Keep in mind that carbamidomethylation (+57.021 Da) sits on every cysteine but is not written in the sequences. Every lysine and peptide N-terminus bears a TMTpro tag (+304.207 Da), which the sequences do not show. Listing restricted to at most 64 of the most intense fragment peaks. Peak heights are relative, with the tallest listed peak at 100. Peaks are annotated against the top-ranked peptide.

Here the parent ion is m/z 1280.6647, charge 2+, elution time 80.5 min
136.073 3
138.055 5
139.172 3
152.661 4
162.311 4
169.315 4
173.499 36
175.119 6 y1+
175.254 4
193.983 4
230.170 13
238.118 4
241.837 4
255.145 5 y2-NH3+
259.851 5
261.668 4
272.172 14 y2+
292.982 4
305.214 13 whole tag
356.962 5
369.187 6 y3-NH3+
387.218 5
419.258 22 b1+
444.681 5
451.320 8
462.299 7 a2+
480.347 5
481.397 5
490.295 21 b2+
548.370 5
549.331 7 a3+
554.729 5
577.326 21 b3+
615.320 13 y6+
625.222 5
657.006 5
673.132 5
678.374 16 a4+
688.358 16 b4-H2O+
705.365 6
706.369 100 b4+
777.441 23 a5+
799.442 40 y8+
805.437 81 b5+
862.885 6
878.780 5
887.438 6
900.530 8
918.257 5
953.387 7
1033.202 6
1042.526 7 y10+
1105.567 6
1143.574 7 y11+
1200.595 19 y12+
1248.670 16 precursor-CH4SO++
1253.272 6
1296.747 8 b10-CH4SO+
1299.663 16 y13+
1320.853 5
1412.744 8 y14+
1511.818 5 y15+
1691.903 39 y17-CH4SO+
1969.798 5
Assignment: NASEVPM[Oxidation]VLVGTQDAISAANPR
Match probability: 99%
Chemical formula: C102[13C]7H183N29[15N]2O37S
Theoretical neutral mass: 2559.3287 Da
Mass error: -5.4 ppm
Matched intensity: 70%
Cleavages seen: 15 of 21
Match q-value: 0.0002
Species: Rattus norvegicus
Neutral mass: 2559.315 Da

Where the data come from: The sample analysed here came from Rattus norvegicus. Sample conditions: material: whole brain. Protein digestion was performed with trypsin. Mass spectrometer Orbitrap Fusion, fragmentation HCD.